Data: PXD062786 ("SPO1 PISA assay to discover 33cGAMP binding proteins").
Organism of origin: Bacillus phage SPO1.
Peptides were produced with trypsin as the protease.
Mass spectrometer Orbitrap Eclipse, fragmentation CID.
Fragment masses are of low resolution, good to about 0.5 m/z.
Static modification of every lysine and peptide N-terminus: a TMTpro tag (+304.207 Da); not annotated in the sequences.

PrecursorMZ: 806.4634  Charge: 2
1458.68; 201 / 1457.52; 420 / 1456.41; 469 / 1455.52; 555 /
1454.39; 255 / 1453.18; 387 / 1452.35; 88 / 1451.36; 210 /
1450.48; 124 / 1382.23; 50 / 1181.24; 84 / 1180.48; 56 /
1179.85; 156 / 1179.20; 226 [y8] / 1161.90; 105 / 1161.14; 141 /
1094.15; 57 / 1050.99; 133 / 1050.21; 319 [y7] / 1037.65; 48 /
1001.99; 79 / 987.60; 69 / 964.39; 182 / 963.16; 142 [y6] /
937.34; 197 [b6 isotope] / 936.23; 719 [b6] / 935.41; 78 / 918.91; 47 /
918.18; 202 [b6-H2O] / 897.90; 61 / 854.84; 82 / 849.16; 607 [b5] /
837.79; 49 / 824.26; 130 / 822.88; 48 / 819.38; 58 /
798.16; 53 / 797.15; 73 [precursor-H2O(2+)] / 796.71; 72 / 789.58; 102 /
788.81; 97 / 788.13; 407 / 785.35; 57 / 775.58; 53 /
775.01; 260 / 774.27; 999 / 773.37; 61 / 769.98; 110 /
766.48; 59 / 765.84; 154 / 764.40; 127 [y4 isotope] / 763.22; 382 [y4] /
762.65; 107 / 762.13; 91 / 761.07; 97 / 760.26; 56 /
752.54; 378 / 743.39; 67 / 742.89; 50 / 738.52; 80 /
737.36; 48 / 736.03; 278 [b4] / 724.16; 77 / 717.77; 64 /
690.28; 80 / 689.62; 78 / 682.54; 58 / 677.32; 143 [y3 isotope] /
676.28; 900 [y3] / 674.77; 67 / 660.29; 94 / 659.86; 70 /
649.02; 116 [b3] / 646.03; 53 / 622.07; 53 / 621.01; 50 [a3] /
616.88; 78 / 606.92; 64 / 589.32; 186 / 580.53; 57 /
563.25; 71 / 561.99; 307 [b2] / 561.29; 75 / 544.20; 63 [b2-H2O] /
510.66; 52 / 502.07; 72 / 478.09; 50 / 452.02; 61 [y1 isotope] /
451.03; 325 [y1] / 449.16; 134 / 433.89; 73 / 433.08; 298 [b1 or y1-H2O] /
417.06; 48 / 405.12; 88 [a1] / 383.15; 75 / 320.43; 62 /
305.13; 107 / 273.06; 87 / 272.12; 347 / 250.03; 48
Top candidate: QESSISPQK, 0.99
Mods: only the fixed ones
Molecular formula: C57[13C]14H120N14[15N]4O23
Calculated mass: 1610.9125 Da
Precursor mass error: -0.1 ppm